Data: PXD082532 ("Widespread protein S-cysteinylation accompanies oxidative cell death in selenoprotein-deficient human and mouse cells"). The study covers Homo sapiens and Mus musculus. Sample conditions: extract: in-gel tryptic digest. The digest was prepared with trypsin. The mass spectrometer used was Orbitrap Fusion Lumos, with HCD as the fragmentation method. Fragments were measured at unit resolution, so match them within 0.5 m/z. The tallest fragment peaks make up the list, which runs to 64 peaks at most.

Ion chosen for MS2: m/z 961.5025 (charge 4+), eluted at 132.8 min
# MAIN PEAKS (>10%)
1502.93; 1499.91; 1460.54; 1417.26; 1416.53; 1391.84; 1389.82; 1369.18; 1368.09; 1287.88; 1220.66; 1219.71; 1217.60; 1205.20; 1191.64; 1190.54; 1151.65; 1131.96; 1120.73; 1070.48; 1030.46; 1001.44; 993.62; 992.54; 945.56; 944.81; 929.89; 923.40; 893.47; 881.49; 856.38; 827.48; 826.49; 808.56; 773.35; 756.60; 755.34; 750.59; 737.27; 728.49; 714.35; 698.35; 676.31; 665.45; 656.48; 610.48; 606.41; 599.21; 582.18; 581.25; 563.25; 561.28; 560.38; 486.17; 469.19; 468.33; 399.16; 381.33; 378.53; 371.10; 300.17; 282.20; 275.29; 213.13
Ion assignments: 275.29 y_2; 560.38 y_5; 893.47 y_7; 992.54 y_8; 1219.71 y_10; 610.48 y_10²⁺; 1389.82 y_12; 1502.93 y_13; 881.49 y_16²⁺; 1368.09 y_26²⁺; 1416.53 y_27²⁺; 944.81 y_27³⁺; 213.13 b_2; 300.17 b_3; 399.16 b_4; 486.17 b_5; 599.21 b_6; 698.35 b_7; 755.34 b_8; 378.53 b_8²⁺; 826.49 b_9; 728.49 y_6-H2O; 282.20 b_3-H2O; 468.33 b_5-H2O; 581.25 b_6-H2O; 1417.26 b_30-H2O²⁺; 1030.46 y_19²⁺ or y_30³⁺; 1120.73 y_9 or b_24²⁺; 469.19 b_5-H2O isotope; 582.18 b_6-H2O isotope; 993.62 y_8 isotope
Peptide call: (+26.02)-EGSVSIVGAVSPPGGDFSDPVTSATLGIVQVFWGLDKK, good, 90%
Theoretical neutral mass: 3841.9778 Da | Precursor error: +0.8 ppm | Backbone bonds with an ion: 18 of 37 | Neutral mass: 3841.981 Da